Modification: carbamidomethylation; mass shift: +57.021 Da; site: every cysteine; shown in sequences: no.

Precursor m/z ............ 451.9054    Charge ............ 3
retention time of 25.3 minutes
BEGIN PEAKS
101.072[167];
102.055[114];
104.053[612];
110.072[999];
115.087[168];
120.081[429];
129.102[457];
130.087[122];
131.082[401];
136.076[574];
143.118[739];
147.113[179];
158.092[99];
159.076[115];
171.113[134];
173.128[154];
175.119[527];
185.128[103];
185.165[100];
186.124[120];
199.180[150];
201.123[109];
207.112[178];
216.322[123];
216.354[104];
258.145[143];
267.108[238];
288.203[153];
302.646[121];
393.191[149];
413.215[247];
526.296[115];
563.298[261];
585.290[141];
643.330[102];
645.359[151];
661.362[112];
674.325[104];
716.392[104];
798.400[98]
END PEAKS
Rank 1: SAGGIGLNVHCIR (probable, 90%)
Elemental formula: C56H96N20O17S
Precursor error: -2.9 ppm
Share of listed intensity explained: 27%
Cleavages seen: 5 of 12
Organism: Echinococcus multilocularis
Neutral mass: 1352.694 Da
Residues whose order the peaks leave open: S1-A2, G3-L7, N8-V9, H10-C11
Annotation: {"175.119": "y1", "288.203": "y2", "585.290": "y4", "798.400": "y6", "159.076": "b2", "158.092": "y1-NH3", "131.082": "a2", "110.072": "imm(H)"}

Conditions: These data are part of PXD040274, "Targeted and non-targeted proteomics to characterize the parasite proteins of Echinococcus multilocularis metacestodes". This sample is of Echinococcus multilocularis origin. Sample conditions: material: metacestode vesicle tissue; method: nanoLC C18, Q Exactive, data-dependent label-free. Protein digestion was performed with trypsin. Fragmentation was done with HCD.